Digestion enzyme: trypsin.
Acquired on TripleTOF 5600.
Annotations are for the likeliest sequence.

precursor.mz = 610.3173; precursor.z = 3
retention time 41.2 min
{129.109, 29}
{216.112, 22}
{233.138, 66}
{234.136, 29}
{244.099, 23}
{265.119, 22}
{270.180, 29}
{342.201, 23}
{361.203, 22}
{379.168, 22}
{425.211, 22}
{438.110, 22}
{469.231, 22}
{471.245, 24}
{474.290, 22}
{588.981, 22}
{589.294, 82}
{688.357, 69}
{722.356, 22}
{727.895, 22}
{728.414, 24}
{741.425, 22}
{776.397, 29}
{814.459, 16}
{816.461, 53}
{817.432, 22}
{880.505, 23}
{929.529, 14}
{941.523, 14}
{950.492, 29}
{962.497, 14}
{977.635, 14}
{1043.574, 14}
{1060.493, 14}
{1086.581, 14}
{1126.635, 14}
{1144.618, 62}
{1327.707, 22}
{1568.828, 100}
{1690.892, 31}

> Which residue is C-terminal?
Arginine (R).

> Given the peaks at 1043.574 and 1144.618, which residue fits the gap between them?
Between the peaks lies a gap of 101.044, matching threonine (T), for which the residue mass is 101.048.

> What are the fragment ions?
a2 at 233.138, int(YT) at 265.119, precursor-CH4SO 3+ at 588.981, y5 at 589.294, y6 at 688.357, b6-CH4SO at 722.356, y12 2+ at 727.895, y13-NH3 2+ at 776.397, y7 at 816.461, y8 at 929.529, y9 at 1043.574, y10-H2O at 1126.635, y10 at 1144.618, y13 at 1568.828

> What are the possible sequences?
M(ox)INFYTNLKVDEIGR
Conf.: 99%

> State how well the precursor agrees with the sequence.
Error +6.1 ppm vs. calculated m/z 610.3136.